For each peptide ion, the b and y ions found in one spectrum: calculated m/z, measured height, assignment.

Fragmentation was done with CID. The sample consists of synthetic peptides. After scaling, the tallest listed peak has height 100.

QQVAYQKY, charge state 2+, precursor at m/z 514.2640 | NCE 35
182.081	48	y1
257.124	13	b2
310.176	41	y2
356.193	7	b3
386.205	8	y6++
423.727	100	b7++
427.230	4	b4
438.235	79	y3
450.235	1	y7++
590.293	7	b5
601.298	93	y4
672.335	76	y5
718.352	17	b6
771.404	40	y6
846.447	35	b7

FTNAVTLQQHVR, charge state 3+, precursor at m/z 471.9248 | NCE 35
175.119	1	y1
249.123	12	b2
274.187	1	y2
334.185	1	y5++
363.166	2	b3
390.727	2	y6++
411.246	1	y3
434.203	5	b4
441.251	14	y7++
490.785	14	y8++
526.304	16	y9++
533.272	2	b5
539.305	2	y4
583.325	100	y10++
634.320	20	b6
667.363	3	y5
881.495	2	y7

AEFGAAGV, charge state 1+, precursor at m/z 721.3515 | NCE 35
317.182	2	y4
348.155	2	b3
374.203	8	y5
405.177	3	b4
476.214	33	b5
521.272	44	y6
547.251	100	b6
604.273	46	b7

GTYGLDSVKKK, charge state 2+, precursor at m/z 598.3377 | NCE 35
275.208	6	y2
379.161	3	b4
403.303	4	y3
409.261	1	y7++
437.771	6	y8++
492.245	7	b5
502.371	2	y4
519.303	37	y9++
525.285	2	b10++
569.827	3	y10++
589.403	100	y5
607.272	2	b6
704.430	21	y6
793.373	3	b8
817.514	7	y7
874.536	20	y8
921.468	2	b9
1037.599	6	y9
1049.563	17	b10

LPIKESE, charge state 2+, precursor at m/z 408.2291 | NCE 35
148.060	2	y1
211.144	8	b2
235.092	1	y2
303.161	2	y5++
324.228	2	b3
334.703	7	b6++
351.687	100	y6++
364.135	1	y3
452.323	1	b4
492.230	5	y4
605.314	25	y5
668.398	6	b6
702.367	24	y6